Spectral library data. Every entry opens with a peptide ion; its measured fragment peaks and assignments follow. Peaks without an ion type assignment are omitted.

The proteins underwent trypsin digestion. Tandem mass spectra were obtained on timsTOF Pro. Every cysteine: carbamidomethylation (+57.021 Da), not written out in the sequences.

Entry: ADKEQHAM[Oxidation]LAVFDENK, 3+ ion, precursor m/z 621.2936
315.164 | 7 <b3>
390.197 | 5 <y3>
426.193 | 6 <b4-18>
464.199 | 10 <b8(2+)>
505.221 | 9 <y4>
523.262 | 5 <int KEQH>
652.288 | 9 <y5>
681.324 | 7 <a6>
709.316 | 17 <b6>
736.839 | 16 <b13(2+)>
751.355 | 47 <y6>
822.399 | 13 <y7>
910.376 | 9 <b8-17>
1040.483 | 13 <b9>
1547.707 | 12 <y13>
1861.866 | 100 <parent>
Confidence: very high